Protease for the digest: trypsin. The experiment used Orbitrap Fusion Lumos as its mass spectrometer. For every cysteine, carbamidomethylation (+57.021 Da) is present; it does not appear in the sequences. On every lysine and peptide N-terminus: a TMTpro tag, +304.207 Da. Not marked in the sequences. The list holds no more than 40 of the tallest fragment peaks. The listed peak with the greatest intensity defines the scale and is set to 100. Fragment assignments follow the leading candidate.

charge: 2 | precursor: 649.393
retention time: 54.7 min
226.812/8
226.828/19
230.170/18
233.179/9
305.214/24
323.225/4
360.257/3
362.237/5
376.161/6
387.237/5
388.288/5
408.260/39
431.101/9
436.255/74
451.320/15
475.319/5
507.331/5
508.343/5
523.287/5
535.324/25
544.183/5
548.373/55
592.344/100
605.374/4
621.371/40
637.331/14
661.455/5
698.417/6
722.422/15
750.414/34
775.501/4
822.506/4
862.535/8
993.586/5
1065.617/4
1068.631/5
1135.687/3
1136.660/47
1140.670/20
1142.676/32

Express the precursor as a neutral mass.
1296.771 Da, calculated as (m/z − 1.00728) × 2.

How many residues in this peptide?
7 residues in total.

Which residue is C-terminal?
Lysine, symbol K.

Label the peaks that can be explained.
436.26: b(1) | 548.37: y(2) | 408.26: a(1) | 750.41: b(5) | 305.21: tag ion | 722.42: a(5) | 451.32: y(1) | 637.33: b(4) | 862.54: y(6) | 661.46: y(3) | 523.29: b(2) | 775.50: y(5)

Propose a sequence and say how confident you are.
MSGGLPK
Confidence: 0.99

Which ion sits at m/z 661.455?
That's y(3) at m/z 661.455, in other words the last 3 residues (LPK), charge 1+.